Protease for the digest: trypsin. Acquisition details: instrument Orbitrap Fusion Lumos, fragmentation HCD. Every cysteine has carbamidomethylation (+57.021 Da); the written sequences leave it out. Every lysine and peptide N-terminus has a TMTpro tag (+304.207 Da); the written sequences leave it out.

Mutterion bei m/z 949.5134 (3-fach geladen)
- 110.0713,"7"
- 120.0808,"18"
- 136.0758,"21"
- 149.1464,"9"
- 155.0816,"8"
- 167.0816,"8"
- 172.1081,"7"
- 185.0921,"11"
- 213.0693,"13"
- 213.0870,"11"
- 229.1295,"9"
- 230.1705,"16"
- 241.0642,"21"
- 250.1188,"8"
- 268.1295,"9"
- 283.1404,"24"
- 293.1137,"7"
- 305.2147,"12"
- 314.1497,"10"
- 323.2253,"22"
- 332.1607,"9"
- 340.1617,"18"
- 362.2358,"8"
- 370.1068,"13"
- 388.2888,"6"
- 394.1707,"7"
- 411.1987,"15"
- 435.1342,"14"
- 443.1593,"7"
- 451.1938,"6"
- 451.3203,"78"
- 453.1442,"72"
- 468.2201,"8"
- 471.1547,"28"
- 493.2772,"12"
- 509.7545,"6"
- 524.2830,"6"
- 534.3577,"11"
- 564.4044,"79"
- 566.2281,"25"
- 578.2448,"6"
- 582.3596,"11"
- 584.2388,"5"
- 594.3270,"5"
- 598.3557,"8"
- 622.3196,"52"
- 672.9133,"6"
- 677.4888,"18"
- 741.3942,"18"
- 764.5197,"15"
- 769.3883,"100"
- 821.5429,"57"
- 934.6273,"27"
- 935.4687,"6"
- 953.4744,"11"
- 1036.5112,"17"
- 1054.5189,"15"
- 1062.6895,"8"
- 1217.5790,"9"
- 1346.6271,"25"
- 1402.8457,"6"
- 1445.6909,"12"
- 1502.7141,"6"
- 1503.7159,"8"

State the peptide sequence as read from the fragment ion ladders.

With m/z 949.5134 and charge 3+, the precursor has a neutral mass of 2845.518 Da.

y fragments, read from the C-terminus, starting with one water and one proton (19.018):
y1 451.3203: +432.3025 = K(+304.21)
y2 564.4044: +113.0841 = L/I
y3 677.4888: +113.0844 = L/I
y4 764.5197: +87.0309 = S
y5 821.5429: +57.0232 = G
y6 934.6273: +113.0844 = L/I
y7 1062.6895: +128.0622 = Q
The gap from the last y ion to the whole peptide (MH+) is 1783.84, which corresponds to a gap that this step does not resolve

Reading from the N-terminal end, the b series starts at a proton (1.007):
b1 362.2358: +361.2285 = G with the terminal +304.21
b2 493.2772: +131.0414 = M
b3 622.3196: +129.0424 = E
b4 769.3883: +147.0687 = F
b6 953.4744: +184.0861 = maybe P + S; order not shown
b7 1054.5189: +101.0445 = T
b8 1217.5790: +163.0601 = Y
b9 1346.6271: +129.0481 = E
b10 1445.6909: +99.0638 = V
b11 1502.7141: +57.0232 = G

Joining the ladders at b 1502.7141 and y 1062.6895: 282.13 = a gap that this step does not resolve

Together the steps give GMEF[gap 184.0861]TYEVG[gap 282.13]QLGSLLK, with each open stretch written as its mass. I and L are not distinguished.

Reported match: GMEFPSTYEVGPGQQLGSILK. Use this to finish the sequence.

PS weighs 184.085, for the gap of 184.0861.
PGQ weighs 282.133, for the gap of 282.13.
The whole peptide comes to 2845.518 Da, against 2845.518 measured.

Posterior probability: 0.99
Explained peaks: 451.3203 -> y1 | 564.4044 -> y2 | 677.4888 -> y3 | 764.5197 -> y4 | 821.5429 -> y5 | 934.6273 -> y6 | 1062.6895 -> y7 | 672.9133 -> y10++ | 362.2358 -> b1 | 493.2772 -> b2 | 622.3196 -> b3 | 769.3883 -> b4 | 953.4744 -> b6 | 1054.5189 -> b7 | 1217.5790 -> b8 | 1346.6271 -> b9 | 1445.6909 -> b10 | 1502.7141 -> b11 | 935.4687 -> b6-H2O | 1036.5112 -> b7-H2O | 594.3270 -> a3 | 741.3942 -> a4 | 155.0816 -> int GP | 167.0816 -> int PS-H2O | 185.0921 -> int PS | 283.1404 -> int PGQ | 293.1137 -> int YE | 314.1497 -> int FPS-H2O | 332.1607 -> int FPS | 340.1617 -> int GPGQ | 411.1987 -> int PGQQ | 524.2830 -> int PGQQL | 578.2448 -> int PSTYE | 120.0808 -> imm(F) | 136.0758 -> imm(Y) | 305.2147 -> intact tag | 1503.7159 -> b11 iso1